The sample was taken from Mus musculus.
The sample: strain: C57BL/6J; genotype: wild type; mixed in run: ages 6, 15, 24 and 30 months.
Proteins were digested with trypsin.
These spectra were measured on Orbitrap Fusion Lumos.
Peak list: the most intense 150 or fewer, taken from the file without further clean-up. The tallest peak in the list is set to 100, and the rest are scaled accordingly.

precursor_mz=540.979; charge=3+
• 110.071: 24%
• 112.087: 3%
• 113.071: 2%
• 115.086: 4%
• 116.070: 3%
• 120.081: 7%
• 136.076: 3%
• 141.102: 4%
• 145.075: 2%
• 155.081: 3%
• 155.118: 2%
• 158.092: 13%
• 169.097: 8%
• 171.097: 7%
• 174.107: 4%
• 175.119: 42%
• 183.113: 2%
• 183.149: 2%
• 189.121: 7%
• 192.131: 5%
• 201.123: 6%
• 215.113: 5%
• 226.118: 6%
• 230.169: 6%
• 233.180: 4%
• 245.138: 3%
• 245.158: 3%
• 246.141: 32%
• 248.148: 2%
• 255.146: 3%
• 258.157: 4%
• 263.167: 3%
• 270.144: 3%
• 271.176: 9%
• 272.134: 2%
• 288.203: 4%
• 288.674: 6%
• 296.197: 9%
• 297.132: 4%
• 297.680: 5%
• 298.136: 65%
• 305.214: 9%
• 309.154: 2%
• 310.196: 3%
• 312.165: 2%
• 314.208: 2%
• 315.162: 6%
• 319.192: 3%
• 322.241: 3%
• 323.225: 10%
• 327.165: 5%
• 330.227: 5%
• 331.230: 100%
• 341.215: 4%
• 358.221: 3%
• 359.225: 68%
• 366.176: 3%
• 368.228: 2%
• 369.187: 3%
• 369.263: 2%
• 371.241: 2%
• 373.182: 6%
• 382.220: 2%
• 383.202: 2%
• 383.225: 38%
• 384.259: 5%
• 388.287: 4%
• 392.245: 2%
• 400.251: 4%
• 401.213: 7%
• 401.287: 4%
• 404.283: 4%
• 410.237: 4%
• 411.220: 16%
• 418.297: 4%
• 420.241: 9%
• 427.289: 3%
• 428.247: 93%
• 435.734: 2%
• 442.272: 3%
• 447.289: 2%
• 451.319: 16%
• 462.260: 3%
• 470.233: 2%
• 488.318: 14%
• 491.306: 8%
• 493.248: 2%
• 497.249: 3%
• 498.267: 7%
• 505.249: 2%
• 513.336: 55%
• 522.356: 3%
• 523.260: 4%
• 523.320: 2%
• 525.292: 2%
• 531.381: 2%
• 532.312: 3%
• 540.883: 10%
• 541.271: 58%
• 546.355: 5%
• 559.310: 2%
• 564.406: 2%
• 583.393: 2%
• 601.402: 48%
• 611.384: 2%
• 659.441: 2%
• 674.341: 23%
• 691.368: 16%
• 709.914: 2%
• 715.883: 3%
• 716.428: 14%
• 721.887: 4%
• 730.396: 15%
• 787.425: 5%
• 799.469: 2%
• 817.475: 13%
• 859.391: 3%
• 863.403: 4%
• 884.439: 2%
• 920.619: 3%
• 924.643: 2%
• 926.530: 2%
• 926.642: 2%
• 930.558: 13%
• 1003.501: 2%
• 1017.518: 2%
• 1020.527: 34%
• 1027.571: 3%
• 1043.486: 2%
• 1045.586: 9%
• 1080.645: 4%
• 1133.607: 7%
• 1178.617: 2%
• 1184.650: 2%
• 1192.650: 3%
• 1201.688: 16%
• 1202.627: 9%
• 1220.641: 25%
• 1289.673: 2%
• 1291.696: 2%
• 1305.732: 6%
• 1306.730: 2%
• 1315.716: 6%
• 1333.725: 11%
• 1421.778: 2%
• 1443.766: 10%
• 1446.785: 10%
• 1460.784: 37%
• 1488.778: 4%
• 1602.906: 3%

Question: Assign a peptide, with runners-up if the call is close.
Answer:
* (tmtpro)-DRDLTDISLLR: secure

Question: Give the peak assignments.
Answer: 112.087 (imm(R-NH3)), 158.092 (y1-NH3), 175.119 (y1), 271.176 (y2-NH3), 288.203 (y2), 288.674 (b2²⁺), 296.197 (internal ISL-H2O), 305.214 (whole tag), 314.208 (internal ISL), 384.259 (y3-NH3), 392.245 (a1), 401.287 (y3), 420.241 (b1), 427.289 (internal ISLL), 488.318 (y4), 559.310 (b2-NH3), 583.393 (y5-H2O), 601.402 (y5), 674.341 (b3-NH3), 691.368 (b3), 716.428 (y6), 787.425 (b4-NH3), 799.469 (y7-H2O), 817.475 (y7), 930.558 (y8), 1003.501 (b6-NH3), 1020.527 (b6), 1027.571 (y9-H2O), 1045.586 (y9), 1133.607 (b7), 1192.650 (a8), 1201.688 (y10), 1202.627 (b8-H2O), 1220.641 (b8), 1305.732 (a9), 1306.730 (a9 13C), 1315.716 (b9-H2O), 1333.725 (b9)

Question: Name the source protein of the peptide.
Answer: Leucine-rich repeat-containing protein 23 (Lrrc23, O35125), residues 75 to 85.

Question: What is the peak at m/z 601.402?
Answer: m/z 601.402 is y5: the last 5 residues (ISLLR), charge 1+.

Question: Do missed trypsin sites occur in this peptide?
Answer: Count: 1. Location: after R2.